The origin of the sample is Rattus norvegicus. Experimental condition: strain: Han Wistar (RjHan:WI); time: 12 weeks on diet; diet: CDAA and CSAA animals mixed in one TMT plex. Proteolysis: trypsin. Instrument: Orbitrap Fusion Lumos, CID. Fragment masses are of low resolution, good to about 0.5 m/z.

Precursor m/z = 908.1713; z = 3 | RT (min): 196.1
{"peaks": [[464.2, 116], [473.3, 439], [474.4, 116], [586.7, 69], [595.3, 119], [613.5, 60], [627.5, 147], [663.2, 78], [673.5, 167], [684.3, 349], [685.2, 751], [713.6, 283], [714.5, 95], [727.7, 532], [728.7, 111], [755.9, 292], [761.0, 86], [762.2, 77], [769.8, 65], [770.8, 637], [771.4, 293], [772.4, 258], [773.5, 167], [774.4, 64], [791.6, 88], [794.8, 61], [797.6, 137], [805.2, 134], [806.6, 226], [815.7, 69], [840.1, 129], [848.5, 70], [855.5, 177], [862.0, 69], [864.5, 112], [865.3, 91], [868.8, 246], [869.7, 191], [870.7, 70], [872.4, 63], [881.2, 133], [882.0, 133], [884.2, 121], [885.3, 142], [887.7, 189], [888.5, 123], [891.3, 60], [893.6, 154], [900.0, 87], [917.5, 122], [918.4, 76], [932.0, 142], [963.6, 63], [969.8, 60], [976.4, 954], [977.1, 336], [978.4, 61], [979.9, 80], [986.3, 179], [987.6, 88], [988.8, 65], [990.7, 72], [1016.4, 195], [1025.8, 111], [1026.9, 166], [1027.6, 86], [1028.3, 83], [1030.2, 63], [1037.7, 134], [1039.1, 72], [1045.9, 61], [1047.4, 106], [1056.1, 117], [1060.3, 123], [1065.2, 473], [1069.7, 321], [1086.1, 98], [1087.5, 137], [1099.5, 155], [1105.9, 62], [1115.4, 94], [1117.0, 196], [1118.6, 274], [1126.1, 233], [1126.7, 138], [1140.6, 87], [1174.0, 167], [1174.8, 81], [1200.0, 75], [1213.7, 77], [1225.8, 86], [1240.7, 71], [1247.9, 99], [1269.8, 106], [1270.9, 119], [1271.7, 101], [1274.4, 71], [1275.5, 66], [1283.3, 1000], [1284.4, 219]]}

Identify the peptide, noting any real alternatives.
[TMT6plex]-FSMPGFK[TMT6plex]AEGPEVDVSLPK[TMT6plex] - very strong

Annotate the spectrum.
464.2 is b2+, 473.3 is y2+, 474.4 is y2+ isotope, 595.3 is b3+, 627.5 is b7++, 673.5 is y4+, 727.7 is b9++, 755.9 is b10++, 976.4 is b14++, 1016.4 is y15++ or b15-H2O++, 1025.8 is b15++, 1174.0 is b18++ or y18++, 1269.8 is y10+

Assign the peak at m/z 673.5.
The peak at m/z 673.5 comes from y4+, that is, the last 4 residues (SLPK), charge 1+.

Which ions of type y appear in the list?
y2, y4 and y10.

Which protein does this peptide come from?
AHNAK nucleoprotein (Ahnak, A0ABK0LFP9), residues 1413 to 1431 (not unique: other genes encoding it, 5).

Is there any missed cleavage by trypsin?
Cleavage was missed after K7, for a total of 1.